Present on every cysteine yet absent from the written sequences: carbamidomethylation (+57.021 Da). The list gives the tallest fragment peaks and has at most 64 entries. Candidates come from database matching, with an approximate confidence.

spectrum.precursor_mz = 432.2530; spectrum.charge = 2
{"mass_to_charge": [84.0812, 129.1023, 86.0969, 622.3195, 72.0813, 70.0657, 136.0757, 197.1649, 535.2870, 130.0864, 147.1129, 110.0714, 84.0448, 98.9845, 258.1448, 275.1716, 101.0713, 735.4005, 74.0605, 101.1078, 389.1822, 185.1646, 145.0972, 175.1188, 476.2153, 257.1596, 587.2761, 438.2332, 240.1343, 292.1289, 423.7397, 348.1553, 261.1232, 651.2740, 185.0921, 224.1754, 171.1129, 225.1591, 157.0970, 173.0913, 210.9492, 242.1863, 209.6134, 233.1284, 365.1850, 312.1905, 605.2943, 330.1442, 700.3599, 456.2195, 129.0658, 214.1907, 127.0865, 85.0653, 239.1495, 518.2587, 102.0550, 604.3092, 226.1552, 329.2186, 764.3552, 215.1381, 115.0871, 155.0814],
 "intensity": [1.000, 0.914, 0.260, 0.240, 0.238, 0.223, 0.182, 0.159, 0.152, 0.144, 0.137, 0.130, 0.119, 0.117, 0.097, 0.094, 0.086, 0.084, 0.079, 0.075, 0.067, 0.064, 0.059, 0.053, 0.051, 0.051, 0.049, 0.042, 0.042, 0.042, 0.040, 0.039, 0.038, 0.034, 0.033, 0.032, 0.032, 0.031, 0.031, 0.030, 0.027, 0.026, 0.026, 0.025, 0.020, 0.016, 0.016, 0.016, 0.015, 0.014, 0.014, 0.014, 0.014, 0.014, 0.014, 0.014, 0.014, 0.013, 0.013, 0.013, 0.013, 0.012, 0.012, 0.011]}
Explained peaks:
- y1 +K, 147.1129
- y2 +Q, 275.1716
- y3 +Y, 438.2332
- y4 +P, 535.2870
- y5 +S, 622.3195
- y6 +I, 735.4005
- b2 +KI, 242.1863
- b3 +S, 329.2186
- y1-18, 129.1023
- y1-17, 130.0864
- y2-18, 257.1596
- y2-17, 258.1448
- y4-17, 518.2587
- y5-18, 604.3092
- y5-17, 605.2943
- b2-18, 224.1754
- b2-17, 225.1591
- b3-17, 312.1905
- b6-17, 700.3599
- a1, 101.1078
- a2, 214.1907
- parent-17(2+), 423.7397
- int. SPY-18, 330.1442
- int. SPY, 348.1553
- int. PYQ, 389.1822
- int. SPYQ, 476.2153
- imm. P, 70.0657
- imm. Q-17, 84.0448
- imm. K-17, 84.0812
- imm. L/I, 86.0969
- imm. Q, 101.0713
- imm. Y, 136.0757
Peptide call: KISPYQK 99%
Monoisotopic mass: 862.4913 Da
Matched intensity: 75%
Bonds covered: 6 of 6
Protein: Large ribosomal subunit protein uL13 (RpL13A, Q3HNK3)
Residues: 189-195
Species: Mytilus edulis
Residues the ladder does not order: none

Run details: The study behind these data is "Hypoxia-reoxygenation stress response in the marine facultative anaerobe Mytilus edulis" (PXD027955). Species of origin: Mytilus edulis. The sample: material: digestive gland mitochondria; extract: phosphoprotein enrichment; treatment: hypoxia-reoxygenation (10 min anoxia, 15 min reoxygenation). Protein digestion was performed with trypsin. Instrument of acquisition: Q Exactive.